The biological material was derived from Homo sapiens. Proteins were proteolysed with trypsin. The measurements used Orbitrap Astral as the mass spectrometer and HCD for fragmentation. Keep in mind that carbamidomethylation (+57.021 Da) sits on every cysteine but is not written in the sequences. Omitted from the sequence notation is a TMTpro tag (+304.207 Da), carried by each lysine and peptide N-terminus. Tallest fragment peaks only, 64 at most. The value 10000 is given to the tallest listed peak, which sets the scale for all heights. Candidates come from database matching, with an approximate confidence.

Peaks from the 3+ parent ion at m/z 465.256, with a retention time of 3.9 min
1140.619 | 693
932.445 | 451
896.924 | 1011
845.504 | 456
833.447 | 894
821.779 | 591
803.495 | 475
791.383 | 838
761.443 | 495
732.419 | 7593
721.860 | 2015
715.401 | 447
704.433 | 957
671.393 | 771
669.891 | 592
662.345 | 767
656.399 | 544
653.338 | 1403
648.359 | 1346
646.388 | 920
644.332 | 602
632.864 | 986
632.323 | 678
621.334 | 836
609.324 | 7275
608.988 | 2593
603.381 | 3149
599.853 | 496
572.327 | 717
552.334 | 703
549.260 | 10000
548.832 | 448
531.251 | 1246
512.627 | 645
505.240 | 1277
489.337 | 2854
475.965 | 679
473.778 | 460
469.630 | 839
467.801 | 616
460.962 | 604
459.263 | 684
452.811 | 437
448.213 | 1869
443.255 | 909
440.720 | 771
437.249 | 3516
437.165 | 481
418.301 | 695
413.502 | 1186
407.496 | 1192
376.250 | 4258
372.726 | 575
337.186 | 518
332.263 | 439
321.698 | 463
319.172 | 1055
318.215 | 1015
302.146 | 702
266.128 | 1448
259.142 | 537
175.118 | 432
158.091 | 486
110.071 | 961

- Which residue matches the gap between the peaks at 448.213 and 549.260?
  The match is threonine (T): gap 101.047, residue mass 101.048.

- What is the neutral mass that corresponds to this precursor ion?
  Neutral mass: 1392.746 Da; formula: (m/z − 1.00728) × 3.

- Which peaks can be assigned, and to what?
  m/z 175.118: y1 +R
m/z 319.172: y3 +SG
m/z 448.213: y4 +E
m/z 549.260: y5 +T
m/z 662.345: y6 +I
m/z 791.383: y7 +E
m/z 376.250: b1 +A
m/z 489.337: b2 +L
m/z 603.381: b3 +N
m/z 732.419: b4 +E
m/z 845.504: b5 +I
m/z 158.091: y1-NH3
m/z 302.146: y3-NH3
m/z 531.251: y5-H2O
m/z 266.128: y5-H2O^2+
m/z 644.332: y6-H2O
m/z 715.401: b4-NH3

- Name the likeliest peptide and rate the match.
  ALNEITESGR
Chance of being right: 0.99
Also possible: -

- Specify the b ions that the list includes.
  b1, b2, b3, b4 and b5.

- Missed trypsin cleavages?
  No site was missed.

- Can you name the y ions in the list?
  y1, y3, y4, y5, y6 and y7.